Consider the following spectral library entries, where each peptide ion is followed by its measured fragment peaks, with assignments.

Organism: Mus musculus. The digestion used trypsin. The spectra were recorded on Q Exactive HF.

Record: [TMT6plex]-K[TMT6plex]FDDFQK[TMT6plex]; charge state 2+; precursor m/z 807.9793
110.07:5
120.08:14 = imm. F
136.08:3
143.08:7
155.08:5
155.13:3
156.12:4
158.14:4
159.13:3
171.08:24
173.15:8
175.12:7
176.16:10
186.15:8
188.16:10
229.17:3
230.17:100 = tag ion
234.12:13
242.11:5
247.20:3
256.17:7
262.12:4
268.13:3
284.16:3
287.19:3
288.20:4
371.16:3
376.28:27 = y1
416.24:4
433.30:9
482.78:4 = b4 2+
504.34:5 = y2
516.26:11
530.35:35
559.43:7 = a1
573.28:6
587.43:12 = b1
616.33:5
641.38:10
643.40:4
644.32:13
651.40:15 = y3
658.34:5
716.42:4
743.43:3
766.43:8 = y4
800.41:6
842.95:4
845.47:3
849.53:15 = b3
871.45:3
945.50:6
964.55:20 = b4
1028.53:5 = y6
1070.57:4
1071.57:5
1240.68:3
1257.69:3
1258.70:4
1440.80:5
1456.82:4
1457.82:13
1458.82:16
1460.83:15
Estimated confidence: very strong

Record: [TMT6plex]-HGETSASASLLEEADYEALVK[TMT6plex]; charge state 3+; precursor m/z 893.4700
102.06:9 = imm. E
110.07:26 = imm. H
120.08:23
136.08:26 = imm. Y
173.13:5 = int SL-CO
173.15:6
175.12:16
176.16:7
201.12:7 = int SL
215.14:6 = int LE-CO
228.10:6
230.17:98 = tag ion
241.08:7 = int EE-H2O
243.13:12 = int LE
259.09:7 = int EE
272.17:8
293.11:6 = int YE
301.24:6
315.26:9
329.24:7
343.25:22
354.22:18
362.19:10 = b5-H2O 2+
367.23:9 = b1
371.19:9 = b5 2+
376.28:100 = y1
397.71:12 = b6-H2O 2+
400.28:5
406.71:9 = b6 2+
441.22:31 = b7-H2O 2+
442.32:14
450.23:13 = b7 2+
475.35:49 = y2
476.74:21 = b8-H2O 2+
511.25:6
520.26:63 = b9-H2O 2+
523.35:5
529.26:16 = b9 2+
553.29:10 = b3
570.38:14
576.80:17 = b10-H2O 2+
588.43:22 = y3
623.29:6
646.41:6
654.34:7 = b4
659.47:29 = y4
707.44:7
741.37:8 = b5
788.51:12 = y5
812.41:18 = b6
865.41:7
881.43:7 = b7-H2O
899.45:12 = b7
905.43:7
917.57:11
951.58:10 = y6
970.48:10 = b8
1039.50:25 = b9-H2O
1057.51:18 = b9
1066.60:8 = y7
1152.58:8 = b10-H2O
1170.60:12 = b10
1210.53:8
1344.76:6
Estimated confidence: very strong